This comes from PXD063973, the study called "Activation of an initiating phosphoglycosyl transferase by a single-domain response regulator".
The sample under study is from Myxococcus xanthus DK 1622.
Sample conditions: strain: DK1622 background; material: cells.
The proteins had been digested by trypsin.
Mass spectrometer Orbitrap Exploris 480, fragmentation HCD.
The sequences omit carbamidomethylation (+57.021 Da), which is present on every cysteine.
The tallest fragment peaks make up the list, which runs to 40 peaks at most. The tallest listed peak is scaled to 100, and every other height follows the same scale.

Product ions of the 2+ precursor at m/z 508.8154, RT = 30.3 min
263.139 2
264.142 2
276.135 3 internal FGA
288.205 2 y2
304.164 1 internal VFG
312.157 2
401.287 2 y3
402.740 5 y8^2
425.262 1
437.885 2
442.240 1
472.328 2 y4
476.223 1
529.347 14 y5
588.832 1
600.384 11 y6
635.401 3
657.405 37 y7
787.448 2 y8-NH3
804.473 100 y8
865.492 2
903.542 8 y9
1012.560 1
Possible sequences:
1. IVFGAGALLR (confidence 0.99)
Mods: none | Monoisotopic mass: 1015.6179 Da | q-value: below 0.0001 | Taxon: Myxococcus xanthus | Order taken from the database: L9-R10
Likely interfering peptide: VVPDVFTEPLHLR [z=3] - 425.26 is y3, 635.40 is y5, 865.49 is y7, 1012.56 is y8